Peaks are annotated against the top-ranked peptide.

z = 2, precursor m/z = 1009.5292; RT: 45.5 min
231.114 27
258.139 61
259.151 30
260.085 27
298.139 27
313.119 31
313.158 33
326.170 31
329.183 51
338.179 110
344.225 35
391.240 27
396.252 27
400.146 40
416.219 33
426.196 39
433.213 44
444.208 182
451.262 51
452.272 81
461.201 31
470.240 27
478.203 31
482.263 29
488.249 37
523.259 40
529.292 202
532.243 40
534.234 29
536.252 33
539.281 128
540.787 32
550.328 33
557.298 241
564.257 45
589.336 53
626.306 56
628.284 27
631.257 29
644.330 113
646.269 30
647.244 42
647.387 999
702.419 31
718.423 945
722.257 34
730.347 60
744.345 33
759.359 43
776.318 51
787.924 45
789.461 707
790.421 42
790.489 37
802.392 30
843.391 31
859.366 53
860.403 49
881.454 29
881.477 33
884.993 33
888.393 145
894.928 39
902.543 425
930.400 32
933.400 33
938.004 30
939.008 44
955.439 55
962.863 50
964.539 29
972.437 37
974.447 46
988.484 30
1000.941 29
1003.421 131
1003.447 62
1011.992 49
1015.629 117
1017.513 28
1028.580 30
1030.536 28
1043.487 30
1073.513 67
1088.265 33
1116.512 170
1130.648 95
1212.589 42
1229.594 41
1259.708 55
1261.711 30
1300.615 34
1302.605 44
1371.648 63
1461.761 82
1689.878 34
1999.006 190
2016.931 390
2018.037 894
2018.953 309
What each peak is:
| m/z | ion |
|---|---|
| 338.18 | y2 +YR |
| 451.26 | y3 +L |
| 550.33 | y4 +V |
| 647.39 | y5 +P |
| 718.42 | y6 +A |
| 789.46 | y7 +A |
| 902.54 | y8 +L |
| 1015.63 | y9 +L |
| 1130.65 | y10 +D |
| 1259.71 | y11 +E |
| 1461.76 | y13 +SD |
| 787.92 | y14(2+) +L |
| 1689.88 | y15 +D |
| 329.18 | b4 |
| 444.21 | b5 +D |
| 557.30 | b6 +L |
| 644.33 | b7 +S |
| 759.36 | b8 +D |
| 888.39 | b9 +E |
| 1003.42 | b10 +D |
| 1116.51 | b11 +L |
| 1229.59 | b12 +L |
| 1300.62 | b13 +A |
| 1371.65 | b14 +A |
| 426.20 | b5-18 |
| 539.28 | b6-18 |
| 626.31 | b7-18 |
| 860.40 | a9 |
| 2018.04 | precursor |
Plausible peptides:
1) GSIADLSDEDLLAAPVLYR, high, 99%
Mods: none | Molecular formula: C89H144N22O31 | Bonds covered: 14 of 18 | Protein match: Integral membrane protein (CCNA_00603, A0A0H3C546) | Species: Caulobacter vibrioides | Measured neutral mass: 2017.044 Da

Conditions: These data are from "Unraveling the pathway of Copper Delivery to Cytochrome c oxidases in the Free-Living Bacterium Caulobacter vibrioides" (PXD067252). The sample was taken from Caulobacter vibrioides NA1000. Proteins were cut into peptides with trypsin. Instrument of acquisition: timsTOF Pro.